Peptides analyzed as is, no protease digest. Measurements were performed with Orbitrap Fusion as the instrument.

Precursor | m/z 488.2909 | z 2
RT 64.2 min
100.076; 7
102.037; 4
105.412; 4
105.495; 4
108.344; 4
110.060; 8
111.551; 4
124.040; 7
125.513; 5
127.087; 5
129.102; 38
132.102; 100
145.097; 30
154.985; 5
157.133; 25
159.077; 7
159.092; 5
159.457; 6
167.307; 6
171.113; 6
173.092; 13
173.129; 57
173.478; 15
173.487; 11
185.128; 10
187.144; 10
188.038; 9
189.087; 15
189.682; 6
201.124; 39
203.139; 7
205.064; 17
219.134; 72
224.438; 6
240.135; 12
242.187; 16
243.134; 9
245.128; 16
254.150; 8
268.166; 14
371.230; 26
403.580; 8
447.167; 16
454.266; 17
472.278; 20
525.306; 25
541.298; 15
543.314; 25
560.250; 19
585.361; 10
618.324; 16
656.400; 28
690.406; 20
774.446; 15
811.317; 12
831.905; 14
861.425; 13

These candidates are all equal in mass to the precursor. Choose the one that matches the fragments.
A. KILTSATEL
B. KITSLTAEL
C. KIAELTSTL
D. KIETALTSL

Pick D, KIETALTSL. Ion matches (b and y): 2 for A, 2 for B, 3 for C and 7 for D.

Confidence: 98%
Peak labels: 132.10 y1, 219.13 y2, 201.12 y2-18, 656.40 b6, 371.23 b3, 543.31 b5, 525.31 b5-18, 472.28 b4, 454.27 b4-18, 242.19 b2